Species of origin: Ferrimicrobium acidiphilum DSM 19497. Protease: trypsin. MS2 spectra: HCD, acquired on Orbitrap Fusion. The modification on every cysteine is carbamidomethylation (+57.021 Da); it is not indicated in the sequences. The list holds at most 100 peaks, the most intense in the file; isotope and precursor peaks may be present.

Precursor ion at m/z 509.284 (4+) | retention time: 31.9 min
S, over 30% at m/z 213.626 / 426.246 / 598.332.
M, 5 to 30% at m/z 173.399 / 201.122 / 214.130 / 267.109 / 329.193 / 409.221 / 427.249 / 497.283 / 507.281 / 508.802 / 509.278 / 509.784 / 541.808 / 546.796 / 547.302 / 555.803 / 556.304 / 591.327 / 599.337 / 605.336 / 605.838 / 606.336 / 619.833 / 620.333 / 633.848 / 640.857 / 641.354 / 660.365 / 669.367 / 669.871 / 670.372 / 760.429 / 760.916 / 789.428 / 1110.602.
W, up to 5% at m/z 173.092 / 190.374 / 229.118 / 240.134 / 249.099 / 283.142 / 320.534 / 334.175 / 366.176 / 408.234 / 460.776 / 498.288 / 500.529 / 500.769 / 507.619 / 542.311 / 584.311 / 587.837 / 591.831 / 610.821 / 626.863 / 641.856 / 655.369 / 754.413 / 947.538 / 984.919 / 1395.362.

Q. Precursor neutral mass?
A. 2033.107 Da. Working: subtract the proton mass 1.00728 from the m/z, then multiply by 4.

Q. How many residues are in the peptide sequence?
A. 20 residues in total.

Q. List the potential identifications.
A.
1. EHVSKPVVAYVAGVTAPPGR [99%]

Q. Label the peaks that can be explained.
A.
y4: 426.246
y6: 598.332
y4++: 213.626
b11++: 605.336
y4 13C: 427.249
y5: 497.283
b13++: 669.367
b11++ 13C: 605.838
b10++: 555.803
y3: 329.193
b13++ 13C: 669.871
b12++: 640.857
y6 13C: 599.337
b10++ 13C: 556.304
b11++ 13C2: 606.336
b13++ 13C2: 670.372
b2: 267.109
b10-H2O++: 546.796
b13-H2O++: 660.365
internal VT: 201.122
b10-H2O++ 13C: 547.302
b12++ 13C: 641.354
b15-H2O++: 760.429
y4-NH3: 409.221
y2-H2O: 214.130
b10: 1110.602
b15-NH3++: 760.916
b12++ 13C2: 641.856
b9: 947.538
internal VAY: 334.175
internal TA: 173.092
b3: 366.176
y8: 754.413
b2-H2O: 249.099
y4-H2O: 408.234
y5 13C: 498.288

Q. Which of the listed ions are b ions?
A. b2, b3, b9, b10, b11, b12 and b13.